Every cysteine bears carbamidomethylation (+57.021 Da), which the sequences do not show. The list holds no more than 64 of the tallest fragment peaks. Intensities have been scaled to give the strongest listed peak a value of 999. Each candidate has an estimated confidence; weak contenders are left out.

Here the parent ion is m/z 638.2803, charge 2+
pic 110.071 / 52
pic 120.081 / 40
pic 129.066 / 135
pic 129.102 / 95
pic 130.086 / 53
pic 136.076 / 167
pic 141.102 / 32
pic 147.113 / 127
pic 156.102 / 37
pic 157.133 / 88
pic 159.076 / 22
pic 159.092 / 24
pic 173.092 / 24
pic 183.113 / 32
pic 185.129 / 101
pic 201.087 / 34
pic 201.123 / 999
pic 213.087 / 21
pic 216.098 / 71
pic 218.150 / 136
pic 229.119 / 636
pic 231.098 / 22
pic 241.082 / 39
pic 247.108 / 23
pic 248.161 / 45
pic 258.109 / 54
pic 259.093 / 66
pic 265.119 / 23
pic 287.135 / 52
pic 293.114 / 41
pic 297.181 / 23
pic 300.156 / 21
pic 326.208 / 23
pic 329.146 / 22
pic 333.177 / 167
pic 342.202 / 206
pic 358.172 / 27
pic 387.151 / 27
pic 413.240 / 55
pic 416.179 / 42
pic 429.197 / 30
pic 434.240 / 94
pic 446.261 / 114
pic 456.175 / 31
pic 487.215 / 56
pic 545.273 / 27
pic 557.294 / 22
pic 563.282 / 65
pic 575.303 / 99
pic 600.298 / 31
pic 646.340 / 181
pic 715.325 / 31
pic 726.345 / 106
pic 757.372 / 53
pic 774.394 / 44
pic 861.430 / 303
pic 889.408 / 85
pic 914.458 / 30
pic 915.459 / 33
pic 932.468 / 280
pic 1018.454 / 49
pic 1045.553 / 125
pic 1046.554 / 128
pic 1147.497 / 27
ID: GAEEYYEWTK (99%)
Mass error: +0.4 ppm
Share of listed intensity explained: 20%
Backbone bonds with an ion: 8 of 9
Neutral mass: 1274.546 Da
Order not shown by the fragments: G1-A2
What each peak is: b2 129.066, y1-H2O 129.102, y1-NH3 130.086, Y immonium 136.076, y1 147.113, W immonium 159.092, y2 248.161, b3 258.109, b4 387.151, y3 434.240, y4-H2O 545.273, y4 563.282, y5 726.345, y6 889.408, y7 1018.454, y8 1147.497
Further peaks fit a co-eluting peptide: DILASQAEIDAK, charge 2, m/z 637.33; its peaks: y2 218.150, b2 229.119, y3 333.177, b3 342.202, b4 413.240, y4 446.261, y5 575.303, y6 646.340, y7 774.394, y8 861.430, y9 932.468, y10 1045.553

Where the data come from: Protein cleavage by trypsin. MS instrument: Orbitrap Exploris 480 | fragmentation: HCD.